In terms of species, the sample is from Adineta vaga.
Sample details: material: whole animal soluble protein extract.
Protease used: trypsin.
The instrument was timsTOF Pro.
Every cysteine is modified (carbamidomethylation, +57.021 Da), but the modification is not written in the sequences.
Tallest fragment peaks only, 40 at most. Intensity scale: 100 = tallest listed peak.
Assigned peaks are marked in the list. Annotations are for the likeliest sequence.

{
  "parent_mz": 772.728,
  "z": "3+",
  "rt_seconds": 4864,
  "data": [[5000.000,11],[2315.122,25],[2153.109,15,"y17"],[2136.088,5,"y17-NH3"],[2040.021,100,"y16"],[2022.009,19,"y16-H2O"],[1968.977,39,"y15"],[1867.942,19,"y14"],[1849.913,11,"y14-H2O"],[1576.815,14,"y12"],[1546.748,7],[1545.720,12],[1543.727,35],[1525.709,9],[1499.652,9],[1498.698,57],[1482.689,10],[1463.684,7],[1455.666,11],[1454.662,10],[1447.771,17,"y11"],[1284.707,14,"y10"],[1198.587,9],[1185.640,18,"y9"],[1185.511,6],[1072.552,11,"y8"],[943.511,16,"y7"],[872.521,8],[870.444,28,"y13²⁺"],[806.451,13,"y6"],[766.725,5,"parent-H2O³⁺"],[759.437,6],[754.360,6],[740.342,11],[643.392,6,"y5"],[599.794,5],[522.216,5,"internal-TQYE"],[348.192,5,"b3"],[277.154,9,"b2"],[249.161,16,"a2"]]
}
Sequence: YLATQYEYVIEHYQNIIR
Conf.: 0.99
Elemental formula: C108H158N26O31; Matched intensity: 60%; Backbone bonds with an ion: 13 of 17; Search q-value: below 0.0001; Residues the ladder does not order: Q14-R18